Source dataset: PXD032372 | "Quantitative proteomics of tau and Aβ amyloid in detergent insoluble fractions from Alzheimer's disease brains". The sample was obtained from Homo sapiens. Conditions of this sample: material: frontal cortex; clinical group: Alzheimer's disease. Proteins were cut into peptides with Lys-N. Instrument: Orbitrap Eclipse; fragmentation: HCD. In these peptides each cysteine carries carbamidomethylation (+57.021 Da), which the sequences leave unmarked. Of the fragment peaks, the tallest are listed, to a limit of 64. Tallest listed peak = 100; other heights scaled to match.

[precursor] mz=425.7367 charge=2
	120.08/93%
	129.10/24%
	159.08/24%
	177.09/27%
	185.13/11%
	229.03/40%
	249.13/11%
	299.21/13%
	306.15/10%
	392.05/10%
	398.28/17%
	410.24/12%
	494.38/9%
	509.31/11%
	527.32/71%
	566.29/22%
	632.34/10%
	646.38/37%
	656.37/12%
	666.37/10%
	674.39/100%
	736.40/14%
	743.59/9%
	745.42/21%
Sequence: KGIVEFAS (very strong, 99%)
Mods: none; Monoisotopic mass: 849.4596 Da; Error: -0.9 ppm; Share of listed intensity explained: 63%; Bond coverage: 5 of 7; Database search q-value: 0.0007; Source protein: Splicing factor, proline- and glutamine-rich (SFPQ, P23246); Observed mass: 849.459 Da; Order taken from the database: K1-I3
Assignments: 120.08 F immonium, 159.08 y2-H2O, 177.09 y2, 299.21 b3, 306.15 y3-H2O, 398.28 b4, 509.31 b5-H2O, 527.32 b5, 674.39 b6, 745.42 b7